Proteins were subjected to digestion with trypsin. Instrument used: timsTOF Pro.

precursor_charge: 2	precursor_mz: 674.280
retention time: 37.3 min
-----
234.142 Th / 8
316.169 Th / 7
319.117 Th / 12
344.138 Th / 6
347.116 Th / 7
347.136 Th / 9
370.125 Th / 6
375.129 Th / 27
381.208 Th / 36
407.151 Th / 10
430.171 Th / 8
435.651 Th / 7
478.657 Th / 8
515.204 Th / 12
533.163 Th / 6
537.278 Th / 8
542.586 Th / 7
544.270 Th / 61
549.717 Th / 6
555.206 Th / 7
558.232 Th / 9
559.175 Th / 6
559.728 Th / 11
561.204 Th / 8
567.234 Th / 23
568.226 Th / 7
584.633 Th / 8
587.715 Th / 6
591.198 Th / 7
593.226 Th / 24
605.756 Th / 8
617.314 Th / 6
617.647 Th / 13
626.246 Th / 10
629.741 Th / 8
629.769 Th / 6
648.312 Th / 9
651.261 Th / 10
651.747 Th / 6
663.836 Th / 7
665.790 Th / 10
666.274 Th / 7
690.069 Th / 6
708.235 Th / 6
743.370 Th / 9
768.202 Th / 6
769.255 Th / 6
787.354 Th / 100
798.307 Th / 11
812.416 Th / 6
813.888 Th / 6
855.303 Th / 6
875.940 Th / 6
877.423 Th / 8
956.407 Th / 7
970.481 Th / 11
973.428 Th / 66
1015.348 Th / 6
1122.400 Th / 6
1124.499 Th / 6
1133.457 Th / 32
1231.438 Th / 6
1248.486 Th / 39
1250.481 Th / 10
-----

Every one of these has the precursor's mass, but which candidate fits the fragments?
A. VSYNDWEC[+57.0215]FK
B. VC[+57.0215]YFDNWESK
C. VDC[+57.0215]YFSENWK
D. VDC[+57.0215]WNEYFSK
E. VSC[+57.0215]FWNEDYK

VDC[+57.0215]WNEYFSK, listed as D. Count the b and y ions that match: 1 for A, 2 for B, 5 for C, 10 for D and 2 for E.

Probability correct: 99%
Identified fragments: {"787.35": "y6", "973.43": "y7", "544.27": "y4", "1248.49": "y9", "381.21": "y3", "1133.46": "y8", "375.13": "b3", "593.23": "WNEY internal", "567.23": "y8(2+)", "319.12": "C[+57.0215]W-CO internal", "407.15": "NEY internal", "347.14": "a3", "558.23": "y8-H2O(2+)", "234.14": "y2", "561.20": "b4", "956.41": "y7-NH3", "347.12": "C[+57.0215]W internal"}